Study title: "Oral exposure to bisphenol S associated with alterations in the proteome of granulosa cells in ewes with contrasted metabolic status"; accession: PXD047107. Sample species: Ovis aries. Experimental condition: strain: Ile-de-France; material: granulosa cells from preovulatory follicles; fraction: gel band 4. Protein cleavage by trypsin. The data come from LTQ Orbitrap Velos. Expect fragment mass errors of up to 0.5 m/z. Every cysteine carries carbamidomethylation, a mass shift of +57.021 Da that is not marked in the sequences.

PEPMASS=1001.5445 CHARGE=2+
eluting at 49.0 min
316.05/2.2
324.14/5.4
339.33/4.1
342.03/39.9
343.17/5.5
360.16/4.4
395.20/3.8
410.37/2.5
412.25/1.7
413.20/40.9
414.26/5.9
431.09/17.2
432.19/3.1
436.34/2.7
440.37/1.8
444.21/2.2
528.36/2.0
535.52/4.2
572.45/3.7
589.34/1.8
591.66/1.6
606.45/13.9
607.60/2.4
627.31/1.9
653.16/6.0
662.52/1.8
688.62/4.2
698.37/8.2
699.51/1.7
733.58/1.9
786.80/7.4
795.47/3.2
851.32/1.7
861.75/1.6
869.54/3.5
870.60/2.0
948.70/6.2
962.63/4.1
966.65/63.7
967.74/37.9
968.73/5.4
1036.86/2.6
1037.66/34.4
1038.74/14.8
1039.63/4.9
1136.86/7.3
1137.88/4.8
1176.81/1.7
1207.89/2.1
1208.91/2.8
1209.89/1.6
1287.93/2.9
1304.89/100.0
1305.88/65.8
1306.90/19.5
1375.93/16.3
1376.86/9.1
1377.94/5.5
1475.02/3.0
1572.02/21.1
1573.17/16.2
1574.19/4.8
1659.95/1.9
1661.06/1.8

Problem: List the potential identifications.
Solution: [Acetyl]-SETAPVAPAVAPPAEKTPVK
Certainty: confident
Also possible: none

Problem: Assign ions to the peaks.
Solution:
* 1304.89 = y13+
* 1305.88 = y13+ isotope
* 966.65 = y9+
* 413.20 = b4-H2O+
* 342.03 = b3-H2O+
* 967.74 = y9+ isotope
* 1037.66 = y10+
* 1572.02 = y16+
* 431.09 = b4+
* 1375.93 = y14+
* 1573.17 = y16+ isotope
* 1038.74 = y10+ isotope
* 1376.86 = y14+ isotope
* 698.37 = b7+
* 786.80 = y16++
* 1136.86 = y11+
* 948.70 = y9-H2O+
* 653.16 = y13++
* 414.26 = b4-H2O+ isotope
* 1137.88 = y11+ isotope
* 360.16 = b3+
* 688.62 = y14++
* 572.45 = y5+
* 869.54 = y8+
* 795.47 = b8+
* 432.19 = b4+ isotope
* 1475.02 = y15+
* 1287.93 = y13-NH3+
* 1036.86 = b11+
* 444.21 = y4+
* 1207.89 = y12+
* 870.60 = y8+ isotope
* 1659.95 = b17+
* 1661.06 = b17+ isotope
* 699.51 = b7+ isotope

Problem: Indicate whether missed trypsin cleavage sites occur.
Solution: missed=1; after K16.

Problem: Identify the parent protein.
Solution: H1.2 linker histone, cluster member (H1-2, A0AC11B3Q2), residues 2 to 21; the same sequence is also encoded elsewhere (other genes: 1).

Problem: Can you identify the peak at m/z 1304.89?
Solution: The signal at m/z 1304.89 corresponds to y13+, namely the last 13 residues (PAVAPPAEKTPVK), charge 1+.